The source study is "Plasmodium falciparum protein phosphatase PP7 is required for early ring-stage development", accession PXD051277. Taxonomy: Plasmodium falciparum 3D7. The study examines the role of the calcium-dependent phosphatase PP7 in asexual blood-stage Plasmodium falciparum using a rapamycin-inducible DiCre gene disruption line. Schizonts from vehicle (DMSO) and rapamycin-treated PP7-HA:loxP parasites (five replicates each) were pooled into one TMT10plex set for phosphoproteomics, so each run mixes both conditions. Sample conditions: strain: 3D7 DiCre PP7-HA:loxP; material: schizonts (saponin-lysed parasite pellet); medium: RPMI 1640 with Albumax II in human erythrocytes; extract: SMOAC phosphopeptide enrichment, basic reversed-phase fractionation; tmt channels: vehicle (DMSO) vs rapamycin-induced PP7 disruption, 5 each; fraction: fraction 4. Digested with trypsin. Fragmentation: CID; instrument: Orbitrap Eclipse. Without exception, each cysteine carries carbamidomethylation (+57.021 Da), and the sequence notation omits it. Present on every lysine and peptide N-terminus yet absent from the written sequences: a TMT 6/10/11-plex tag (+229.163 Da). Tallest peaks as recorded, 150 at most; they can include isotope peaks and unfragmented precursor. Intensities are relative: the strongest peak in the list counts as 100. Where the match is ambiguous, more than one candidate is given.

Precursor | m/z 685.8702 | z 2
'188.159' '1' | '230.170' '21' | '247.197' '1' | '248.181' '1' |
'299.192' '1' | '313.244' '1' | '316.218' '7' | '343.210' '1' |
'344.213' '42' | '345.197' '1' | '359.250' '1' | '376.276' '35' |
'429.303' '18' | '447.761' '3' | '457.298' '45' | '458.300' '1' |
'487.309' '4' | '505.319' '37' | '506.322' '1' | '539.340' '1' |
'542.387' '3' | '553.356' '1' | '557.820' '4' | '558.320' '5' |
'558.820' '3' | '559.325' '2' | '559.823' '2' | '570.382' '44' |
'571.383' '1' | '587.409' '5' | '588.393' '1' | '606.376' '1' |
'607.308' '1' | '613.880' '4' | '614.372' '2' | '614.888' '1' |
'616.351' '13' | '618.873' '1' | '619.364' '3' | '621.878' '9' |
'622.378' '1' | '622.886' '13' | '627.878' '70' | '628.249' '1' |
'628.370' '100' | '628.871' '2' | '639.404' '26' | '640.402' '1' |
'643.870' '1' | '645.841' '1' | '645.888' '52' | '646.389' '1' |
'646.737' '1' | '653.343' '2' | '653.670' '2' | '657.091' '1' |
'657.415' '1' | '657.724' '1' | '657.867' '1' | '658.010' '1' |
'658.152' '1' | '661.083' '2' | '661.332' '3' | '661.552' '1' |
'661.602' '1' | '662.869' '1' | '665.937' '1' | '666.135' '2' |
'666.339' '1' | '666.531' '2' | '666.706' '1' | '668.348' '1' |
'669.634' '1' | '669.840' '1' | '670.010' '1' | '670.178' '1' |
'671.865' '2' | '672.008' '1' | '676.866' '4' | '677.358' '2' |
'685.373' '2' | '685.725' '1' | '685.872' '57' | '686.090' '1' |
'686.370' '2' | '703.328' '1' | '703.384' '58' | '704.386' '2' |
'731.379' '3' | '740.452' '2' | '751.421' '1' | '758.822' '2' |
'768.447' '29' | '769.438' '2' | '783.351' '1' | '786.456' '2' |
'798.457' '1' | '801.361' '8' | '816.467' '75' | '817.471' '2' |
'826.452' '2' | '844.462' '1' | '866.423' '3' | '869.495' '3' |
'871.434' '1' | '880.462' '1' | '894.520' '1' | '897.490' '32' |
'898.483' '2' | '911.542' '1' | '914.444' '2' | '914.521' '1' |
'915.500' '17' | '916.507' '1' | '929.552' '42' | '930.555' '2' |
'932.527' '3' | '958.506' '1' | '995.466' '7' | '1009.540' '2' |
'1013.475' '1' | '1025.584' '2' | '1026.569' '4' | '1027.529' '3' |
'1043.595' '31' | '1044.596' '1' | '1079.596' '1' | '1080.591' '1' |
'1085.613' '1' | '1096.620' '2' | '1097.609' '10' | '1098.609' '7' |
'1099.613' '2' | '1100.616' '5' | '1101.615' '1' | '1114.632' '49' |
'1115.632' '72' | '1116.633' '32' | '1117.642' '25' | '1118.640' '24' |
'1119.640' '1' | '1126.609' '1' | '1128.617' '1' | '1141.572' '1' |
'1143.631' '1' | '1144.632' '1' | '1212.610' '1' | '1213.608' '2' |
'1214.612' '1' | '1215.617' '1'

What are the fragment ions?
376.276 -> y1, 505.319 -> y2, 801.361 -> y4, 914.444 -> y5, 1027.529 -> y6, 344.213 -> b1, 457.298 -> b2, 570.382 -> b3, 866.423 -> b5, 995.466 -> b6, 359.250 -> y1-17, 487.309 -> y2-18, 616.351 -> y3-18, 703.384 -> y4-98, 783.351 -> y4-18, 816.467 -> y5-98, 929.552 -> y6-98, 553.356 -> b3-17, 639.404 -> b4-98, 768.447 -> b5-98, 897.490 -> b6-98, 316.218 -> a1, 429.303 -> a2, 542.387 -> a3, 676.866 -> prec-18(2+), 677.358 -> prec-17(2+), 685.872 -> prec(2+), 230.170 -> whole tag, 458.300 -> b2 isotope, 506.322 -> y2 isotope, 571.383 -> b3 isotope, 640.402 -> b4-98 isotope, 686.370 -> prec(2+) isotope, 704.386 -> y4-98 isotope, 817.471 -> y5-98 isotope, 930.555 -> y6-98 isotope

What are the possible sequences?
* NLLS(ph)EEK (0.99)

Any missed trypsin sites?
There are none.

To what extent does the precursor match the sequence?
Against the calculated m/z of 685.8703, the error is -0.1 ppm.

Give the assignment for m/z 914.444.
m/z 914.444 represents y5, namely the last 5 residues (LSEEK), charge 1+.